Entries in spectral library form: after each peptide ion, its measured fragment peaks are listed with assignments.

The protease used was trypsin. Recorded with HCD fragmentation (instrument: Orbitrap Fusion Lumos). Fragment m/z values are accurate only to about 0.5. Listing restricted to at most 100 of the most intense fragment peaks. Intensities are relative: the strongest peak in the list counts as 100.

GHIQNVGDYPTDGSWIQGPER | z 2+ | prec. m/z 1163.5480
pic 167.1 intensité 7 "a2"
pic 175.1 intensité 7 "y1"
pic 178.1 intensité 6
pic 195.1 intensité 54 "b2"
pic 308.2 intensité 47 "b3"
pic 309.1 intensité 5
pic 325.3 intensité 7
pic 341.3 intensité 4
pic 342.3 intensité 4
pic 356.2 intensité 6
pic 401.3 intensité 7 "y3"
pic 407.3 intensité 5
pic 408.3 intensité 5 "a4"
pic 436.2 intensité 24 "b4"
pic 452.3 intensité 6
pic 458.3 intensité 23 "y4"
pic 497.3 intensité 4
pic 505.3 intensité 4
pic 519.3 intensité 5
pic 521.4 intensité 5
pic 522.4 intensité 4
pic 533.3 intensité 12 "b5-NH3"
pic 550.3 intensité 26 "b5"
pic 551.3 intensité 6 "b5 isotope"
pic 569.3 intensité 6 "y5-NH3"
pic 586.3 intensité 23 "y5"
pic 599.5 intensité 11
pic 604.3 intensité 6
pic 614.4 intensité 5 "y11-H2O²⁺"
pic 621.4 intensité 10 "a6"
pic 632.4 intensité 13 "b6-NH3"
pic 633.4 intensité 8
pic 649.4 intensité 43 "b6"
pic 650.4 intensité 9 "b6 isotope"
pic 671.6 intensité 4
pic 699.5 intensité 10 "y6"
pic 700.4 intensité 5 "y6 isotope"
pic 702.5 intensité 7
pic 706.5 intensité 8 "b7"
pic 712.6 intensité 4
pic 789.5 intensité 5
pic 804.4 intensité 6 "b8-NH3"
pic 821.5 intensité 26 "b8"
pic 822.4 intensité 7 "b8 isotope"
pic 870.6 intensité 8
pic 885.6 intensité 12 "y7"
pic 888.5 intensité 5
pic 956.6 intensité 9 "a9"
pic 967.6 intensité 8 "b9-NH3"
pic 972.6 intensité 5 "y8"
pic 978.4 intensité 4
pic 979.2 intensité 6
pic 984.5 intensité 30 "b9"
pic 985.5 intensité 10 "b9 isotope"
pic 1012.6 intensité 5 "y9-NH3"
pic 1017.5 intensité 10
pic 1029.6 intensité 87 "y9"
pic 1030.5 intensité 35 "y9 isotope"
pic 1083.6 intensité 10
pic 1091.6 intensité 6
pic 1098.5 intensité 6
pic 1110.6 intensité 11
pic 1119.7 intensité 5
pic 1126.5 intensité 6
pic 1127.5 intensité 6
pic 1131.9 intensité 5
pic 1135.2 intensité 7 "y20²⁺"
pic 1144.6 intensité 18 "y10"
pic 1145.8 intensité 34
pic 1146.7 intensité 8
pic 1154.4 intensité 11 "precursor-H2O²⁺"
pic 1155.3 intensité 28
pic 1245.7 intensité 8 "y11"
pic 1280.7 intensité 5 "b12-NH3"
pic 1297.7 intensité 15 "b12"
pic 1298.7 intensité 8 "b12 isotope"
pic 1324.8 intensité 7 "y12-H2O"
pic 1325.7 intensité 5
pic 1342.7 intensité 100 "y12"
pic 1343.7 intensité 46 "y12 isotope"
pic 1344.6 intensité 5
pic 1420.9 intensité 4
pic 1487.8 intensité 4 "y13-H2O"
pic 1505.8 intensité 67 "y13"
pic 1506.7 intensité 40 "y13 isotope"
pic 1507.7 intensité 6
pic 1620.8 intensité 18 "y14"
pic 1621.9 intensité 11 "y14 isotope"
pic 1659.8 intensité 4 "y15-H2O"
pic 1660.8 intensité 5 "y15-NH3"
pic 1677.8 intensité 98 "y15"
pic 1678.8 intensité 58 "y15 isotope"
pic 1679.8 intensité 6
pic 1740.9 intensité 5 "b16"
pic 1776.9 intensité 24 "y16"
pic 1777.9 intensité 19 "y16 isotope"
pic 1869.1 intensité 7 "b17"
pic 1873.9 intensité 5 "y17-NH3"
pic 1890.9 intensité 34 "y17"
pic 1892.0 intensité 25 "y17 isotope"
Conf.: 99%

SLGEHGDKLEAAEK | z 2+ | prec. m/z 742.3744
pic 173.1 intensité 24 "a2"
pic 175.0 intensité 7
pic 187.0 intensité 7
pic 201.1 intensité 20 "b2"
pic 240.1 intensité 8 "b3-H2O"
pic 258.1 intensité 36 "b3"
pic 259.1 intensité 7
pic 269.1 intensité 7
pic 276.2 intensité 21 "y2"
pic 310.2 intensité 6
pic 311.2 intensité 6
pic 324.2 intensité 6
pic 347.2 intensité 27 "y3"
pic 359.1 intensité 7
pic 371.3 intensité 11
pic 384.2 intensité 11
pic 387.2 intensité 6 "b4"
pic 401.3 intensité 23 "y4-NH3"
pic 412.4 intensité 5
pic 418.2 intensité 33 "y4"
pic 433.3 intensité 7
pic 469.5 intensité 6
pic 496.3 intensité 29 "a5"
pic 506.2 intensité 6 "b5-H2O"
pic 519.9 intensité 7
pic 524.3 intensité 30 "b5"
pic 525.4 intensité 16
pic 533.8 intensité 8
pic 540.3 intensité 8
pic 546.5 intensité 7
pic 547.3 intensité 14 "y5"
pic 549.5 intensité 100 "y10²⁺"
pic 555.5 intensité 14
pic 560.6 intensité 9
pic 568.3 intensité 6
pic 569.5 intensité 13 "b11²⁺"
pic 570.3 intensité 7
pic 571.3 intensité 28
pic 579.3 intensité 6
pic 581.3 intensité 11 "b6"
pic 582.3 intensité 5 "b6 isotope"
pic 590.9 intensité 12
pic 595.5 intensité 8
pic 596.4 intensité 14
pic 603.2 intensité 5
pic 605.0 intensité 25 "b12²⁺ or y11-H2O²⁺"
pic 614.0 intensité 24 "y11²⁺"
pic 615.4 intensité 8
pic 616.5 intensité 5
pic 624.6 intensité 13
pic 625.5 intensité 10
pic 633.7 intensité 12
pic 642.5 intensité 97 "y12²⁺"
pic 651.6 intensité 6
pic 655.6 intensité 8
pic 660.5 intensité 13 "y6"
pic 669.4 intensité 20 "b13²⁺"
pic 671.6 intensité 5
pic 678.7 intensité 16
pic 681.4 intensité 5
pic 685.3 intensité 8
pic 696.3 intensité 24 "b7"
pic 697.3 intensité 6 "b7 isotope"
pic 698.7 intensité 12
pic 699.4 intensité 7
pic 710.7 intensité 9
pic 713.3 intensité 5
pic 716.4 intensité 5
pic 724.6 intensité 11
pic 725.5 intensité 15
pic 733.6 intensité 57 "precursor-H2O²⁺"
pic 751.5 intensité 7
pic 788.5 intensité 15 "y7"
pic 789.5 intensité 7 "y7 isotope"
pic 822.4 intensité 14
pic 824.4 intensité 15 "b8"
pic 903.6 intensité 14 "y8"
pic 909.5 intensité 5
pic 919.4 intensité 16 "b9-H2O"
pic 920.5 intensité 10
pic 937.6 intensité 14 "b9"
pic 938.5 intensité 6 "b9 isotope"
pic 951.5 intensité 6
pic 960.6 intensité 58 "y9"
pic 961.6 intensité 22 "y9 isotope"
pic 1008.5 intensité 13
pic 1066.5 intensité 31 "b10"
pic 1067.5 intensité 11 "b10 isotope"
pic 1079.8 intensité 5
pic 1097.6 intensité 39 "y10"
pic 1098.6 intensité 21 "y10 isotope"
pic 1137.6 intensité 30 "b11"
pic 1138.6 intensité 15 "b11 isotope"
pic 1208.6 intensité 35 "b12"
pic 1209.6 intensité 17
pic 1283.7 intensité 21 "y12"
pic 1284.7 intensité 10 "y12 isotope"
pic 1337.7 intensité 19 "b13"
pic 1338.7 intensité 12 "b13 isotope"
pic 1355.7 intensité 8
Conf.: 99%

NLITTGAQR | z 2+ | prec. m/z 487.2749
pic 155.1 intensité 4
pic 175.1 intensité 3 "y1"
pic 183.1 intensité 7
pic 185.2 intensité 1
pic 187.2 intensité 1
pic 199.2 intensité 3
pic 200.2 intensité 57 "a2"
pic 201.1 intensité 6
pic 213.1 intensité 2
pic 215.2 intensité 2
pic 227.3 intensité 2
pic 228.1 intensité 28 "b2"
pic 229.1 intensité 3
pic 234.2 intensité 3
pic 243.1 intensité 1
pic 244.2 intensité 1
pic 282.1 intensité 2
pic 286.3 intensité 2
pic 299.1 intensité 2
pic 303.2 intensité 1
pic 313.2 intensité 1
pic 317.3 intensité 1
pic 323.3 intensité 2 "b3-H2O"
pic 324.2 intensité 2
pic 331.2 intensité 1
pic 341.2 intensité 16 "b3"
pic 342.2 intensité 3
pic 349.2 intensité 1
pic 355.5 intensité 2
pic 356.4 intensité 1
pic 357.2 intensité 1
pic 364.9 intensité 1
pic 374.2 intensité 2 "y3"
pic 412.3 intensité 1
pic 414.2 intensité 2
pic 421.4 intensité 2
pic 424.3 intensité 1
pic 425.3 intensité 1
pic 426.3 intensité 2
pic 431.3 intensité 12 "y4"
pic 432.3 intensité 3 "y4 isotope"
pic 435.2 intensité 2
pic 440.2 intensité 1
pic 442.3 intensité 2
pic 444.3 intensité 4
pic 448.3 intensité 1
pic 469.5 intensité 3
pic 470.3 intensité 2
pic 471.0 intensité 1
pic 478.6 intensité 3
pic 507.4 intensité 1
pic 515.3 intensité 1
pic 527.4 intensité 1
pic 532.3 intensité 19 "y5"
pic 533.3 intensité 6 "y5 isotope"
pic 547.4 intensité 1
pic 571.3 intensité 1
pic 589.3 intensité 4
pic 590.4 intensité 1
pic 597.4 intensité 2
pic 615.3 intensité 2
pic 616.3 intensité 3 "y6-NH3"
pic 633.4 intensité 100 "y6"
pic 634.3 intensité 31 "y6 isotope"
pic 635.2 intensité 3
pic 643.3 intensité 2
pic 644.5 intensité 1
pic 645.5 intensité 1
pic 656.3 intensité 2
pic 661.4 intensité 3
pic 702.4 intensité 2
pic 728.4 intensité 2 "y7-H2O"
pic 729.5 intensité 3 "y7-NH3"
pic 730.3 intensité 1 "y7-NH3 isotope"
pic 746.5 intensité 81 "y7"
pic 747.5 intensité 35 "y7 isotope"
pic 748.5 intensité 2
pic 755.5 intensité 1
pic 756.5 intensité 2
pic 760.4 intensité 1
pic 774.5 intensité 1
pic 859.5 intensité 1
pic 861.5 intensité 2
pic 869.6 intensité 11
pic 870.5 intensité 6
pic 902.4 intensité 1
Conf.: 99%

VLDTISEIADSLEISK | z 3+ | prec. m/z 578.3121
pic 173.1 intensité 52
pic 181.1 intensité 10
pic 185.1 intensité 27
pic 187.1 intensité 23
pic 201.1 intensité 22
pic 213.1 intensité 15 "b2"
pic 215.0 intensité 21
pic 217.2 intensité 16 "y2-NH3"
pic 234.1 intensité 19 "y2"
pic 286.1 intensité 51
pic 298.2 intensité 18
pic 312.2 intensité 27
pic 314.1 intensité 11
pic 328.2 intensité 19 "b3"
pic 329.2 intensité 13
pic 330.1 intensité 20
pic 341.2 intensité 15
pic 347.2 intensité 22 "y3"
pic 355.1 intensité 23
pic 356.1 intensité 39
pic 357.0 intensité 12
pic 371.1 intensité 11
pic 377.3 intensité 13
pic 380.1 intensité 15
pic 383.2 intensité 11
pic 385.1 intensité 20
pic 387.1 intensité 10
pic 397.3 intensité 12
pic 399.3 intensité 11
pic 411.1 intensité 18
pic 413.2 intensité 17
pic 415.2 intensité 34
pic 416.1 intensité 13
pic 417.3 intensité 27
pic 418.4 intensité 11
pic 427.5 intensité 11
pic 429.3 intensité 19 "b4"
pic 442.4 intensité 16
pic 443.3 intensité 15
pic 445.1 intensité 16
pic 446.2 intensité 13
pic 447.1 intensité 18
pic 448.2 intensité 10
pic 453.2 intensité 14
pic 458.2 intensité 10 "y4-H2O"
pic 465.3 intensité 11
pic 476.3 intensité 24 "y4"
pic 478.0 intensité 15
pic 484.3 intensité 14
pic 501.1 intensité 10
pic 513.3 intensité 16
pic 514.3 intensité 14
pic 516.3 intensité 19
pic 524.3 intensité 13 "b5-H2O"
pic 528.3 intensité 14
pic 530.2 intensité 41
pic 531.3 intensité 13
pic 550.3 intensité 18
pic 559.6 intensité 11
pic 560.3 intensité 20
pic 569.5 intensité 13
pic 589.4 intensité 21 "y5"
pic 609.4 intensité 13
pic 611.5 intensité 11
pic 614.5 intensité 14
pic 626.4 intensité 12
pic 627.3 intensité 23
pic 643.4 intensité 43
pic 644.4 intensité 17
pic 645.3 intensité 13
pic 658.4 intensité 14 "y6-H2O"
pic 659.2 intensité 12
pic 676.4 intensité 49 "y6"
pic 677.3 intensité 15 "y6 isotope"
pic 712.2 intensité 10
pic 722.4 intensité 13
pic 723.4 intensité 13
pic 740.4 intensité 28 "b7-H2O"
pic 741.4 intensité 15 "b7-H2O isotope"
pic 742.4 intensité 16
pic 754.4 intensité 14
pic 755.4 intensité 11
pic 758.5 intensité 21 "b7"
pic 759.5 intensité 15
pic 771.5 intensité 74
pic 772.4 intensité 41
pic 773.4 intensité 12
pic 791.5 intensité 100 "y7"
pic 792.4 intensité 33 "y7 isotope"
pic 793.4 intensité 11
pic 844.4 intensité 14
pic 853.4 intensité 15
pic 862.5 intensité 75 "y8"
pic 863.5 intensité 32 "y8 isotope"
pic 864.5 intensité 12
pic 870.6 intensité 32
pic 871.5 intensité 17
pic 975.5 intensité 19 "y9"
pic 983.5 intensité 23
pic 1191.6 intensité 17 "y11"
Conf.: 99%

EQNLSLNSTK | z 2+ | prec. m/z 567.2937
pic 173.1 intensité 3
pic 183.1 intensité 3
pic 195.1 intensité 3
pic 200.1 intensité 7
pic 201.1 intensité 6
pic 212.1 intensité 7
pic 213.2 intensité 3
pic 222.1 intensité 4
pic 223.1 intensité 5
pic 228.2 intensité 4
pic 230.1 intensité 8
pic 240.2 intensité 28 "b2-H2O"
pic 241.1 intensité 8
pic 248.2 intensité 6 "y2"
pic 258.1 intensité 13 "b2"
pic 297.2 intensité 3
pic 301.1 intensité 3
pic 309.2 intensité 4
pic 311.2 intensité 4
pic 312.2 intensité 3
pic 315.2 intensité 4
pic 317.2 intensité 2 "y3-H2O"
pic 326.2 intensité 4
pic 327.1 intensité 4
pic 335.2 intensité 12 "y3"
pic 336.2 intensité 3
pic 337.2 intensité 14
pic 338.2 intensité 3
pic 354.2 intensité 49 "b3-H2O"
pic 355.1 intensité 13
pic 372.2 intensité 6 "b3"
pic 373.2 intensité 2
pic 382.3 intensité 2
pic 402.2 intensité 3
pic 405.2 intensité 3
pic 422.2 intensité 6
pic 431.3 intensité 2 "y4-H2O"
pic 432.2 intensité 5 "y4-NH3"
pic 439.3 intensité 7
pic 440.3 intensité 4
pic 449.3 intensité 22 "y4"
pic 450.3 intensité 7 "y4 isotope"
pic 453.3 intensité 2
pic 457.5 intensité 4
pic 467.3 intensité 7 "b4-H2O"
pic 468.3 intensité 3
pic 485.3 intensité 6 "b4"
pic 494.0 intensité 6
pic 502.5 intensité 2
pic 509.3 intensité 3
pic 519.3 intensité 4
pic 520.2 intensité 3
pic 524.6 intensité 3
pic 532.4 intensité 3
pic 536.3 intensité 5
pic 537.3 intensité 5
pic 540.6 intensité 4
pic 541.5 intensité 4
pic 545.4 intensité 4
pic 549.2 intensité 3
pic 550.0 intensité 7
pic 554.4 intensité 4 "b5-H2O"
pic 558.5 intensité 4
pic 559.4 intensité 2
pic 562.4 intensité 32 "y5"
pic 563.3 intensité 8 "y5 isotope"
pic 614.4 intensité 2
pic 631.4 intensité 6 "y6-H2O"
pic 632.4 intensité 7 "y6-NH3"
pic 649.4 intensité 100 "y6"
pic 650.4 intensité 29 "y6 isotope"
pic 651.4 intensité 3
pic 660.4 intensité 2
pic 661.4 intensité 4
pic 662.4 intensité 3
pic 692.4 intensité 3
pic 694.3 intensité 3
pic 699.4 intensité 4
pic 732.5 intensité 3
pic 733.5 intensité 4
pic 762.5 intensité 25 "y7"
pic 763.5 intensité 18
pic 770.5 intensité 3
pic 772.4 intensité 3
pic 803.4 intensité 3
pic 804.5 intensité 6
pic 805.5 intensité 2
pic 822.4 intensité 2
pic 834.5 intensité 7
pic 841.5 intensité 4
pic 842.4 intensité 3
pic 858.5 intensité 3
pic 859.5 intensité 9 "y8-NH3"
pic 860.5 intensité 5 "y8-NH3 isotope"
pic 876.5 intensité 51 "y8"
pic 877.5 intensité 24 "y8 isotope"
pic 905.5 intensité 4
pic 987.5 intensité 3
pic 1015.5 intensité 4
pic 1016.6 intensité 3
Conf.: 99%